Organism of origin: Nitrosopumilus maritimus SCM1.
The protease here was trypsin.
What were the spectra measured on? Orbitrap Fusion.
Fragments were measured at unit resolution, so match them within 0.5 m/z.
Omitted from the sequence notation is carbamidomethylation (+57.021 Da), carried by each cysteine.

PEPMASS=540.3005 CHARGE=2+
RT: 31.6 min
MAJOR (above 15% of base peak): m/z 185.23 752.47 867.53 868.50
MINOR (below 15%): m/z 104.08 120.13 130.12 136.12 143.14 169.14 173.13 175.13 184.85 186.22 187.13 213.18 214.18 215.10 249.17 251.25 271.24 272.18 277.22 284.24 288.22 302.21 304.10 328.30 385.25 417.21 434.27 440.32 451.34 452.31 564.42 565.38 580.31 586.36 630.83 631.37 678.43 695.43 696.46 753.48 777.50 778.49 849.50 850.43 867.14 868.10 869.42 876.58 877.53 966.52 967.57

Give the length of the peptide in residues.
Its length is 9 residues.

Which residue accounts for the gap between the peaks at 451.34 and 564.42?
The gap comes to 113.08. The residue that fits is leucine or isoleucine (L/I), residue mass 113.08.

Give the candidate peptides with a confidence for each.
LVDGMLYIR [99%]

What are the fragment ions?
y1 = 175.13, y2 = 288.22, y3 = 451.34, y4 = 564.42, y5 = 695.43, y6 = 752.47, y7 = 867.53, y8 = 966.52, b2 = 213.18, b3 = 328.30, y5-NH3 = 678.43, y7-H2O = 849.50, a2 = 185.23, y3 M+1 = 452.31, y4 M+1 = 565.38, y5 M+1 = 696.46, y6 M+1 = 753.48, y8 M+1 = 967.57

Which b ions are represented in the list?
b2 and b3.